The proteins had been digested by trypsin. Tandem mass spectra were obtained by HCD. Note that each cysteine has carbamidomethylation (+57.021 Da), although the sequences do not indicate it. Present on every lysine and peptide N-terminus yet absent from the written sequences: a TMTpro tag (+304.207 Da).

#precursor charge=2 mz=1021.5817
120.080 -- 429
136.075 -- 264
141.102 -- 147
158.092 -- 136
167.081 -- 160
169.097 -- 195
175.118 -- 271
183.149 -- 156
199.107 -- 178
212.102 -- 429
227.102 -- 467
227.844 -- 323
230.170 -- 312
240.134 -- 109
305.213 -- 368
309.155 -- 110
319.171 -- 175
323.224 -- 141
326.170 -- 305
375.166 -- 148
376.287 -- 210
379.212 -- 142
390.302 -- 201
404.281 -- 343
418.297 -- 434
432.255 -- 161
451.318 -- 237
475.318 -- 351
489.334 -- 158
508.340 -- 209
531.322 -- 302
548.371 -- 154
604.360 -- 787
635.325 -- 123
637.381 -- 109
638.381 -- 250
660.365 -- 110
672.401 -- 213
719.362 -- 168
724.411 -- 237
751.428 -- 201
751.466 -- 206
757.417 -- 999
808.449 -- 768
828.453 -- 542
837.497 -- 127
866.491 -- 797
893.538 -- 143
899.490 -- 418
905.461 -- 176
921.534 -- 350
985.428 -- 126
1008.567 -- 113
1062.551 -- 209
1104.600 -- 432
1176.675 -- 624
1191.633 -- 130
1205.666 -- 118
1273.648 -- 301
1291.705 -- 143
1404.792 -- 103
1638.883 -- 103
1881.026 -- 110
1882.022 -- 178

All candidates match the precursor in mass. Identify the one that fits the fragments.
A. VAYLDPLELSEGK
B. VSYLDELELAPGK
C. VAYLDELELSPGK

Answer: A
b and y ions with a match: 15 for A, 4 for B and 11 for C.

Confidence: high
Peak labels: [(451.318, "y1"), (508.340, "y2"), (637.381, "y3"), (724.411, "y4"), (837.497, "y5"), (1176.675, "y8"), (1291.705, "y9"), (1404.792, "y10"), (1638.883, "y12"), (404.281, "b1"), (475.318, "b2"), (638.381, "b3"), (751.466, "b4"), (866.491, "b5"), (1205.666, "b8"), (376.287, "a1"), (326.170, "int(LDP)"), (136.075, "Imm-Y"), (305.213, "tag ion")]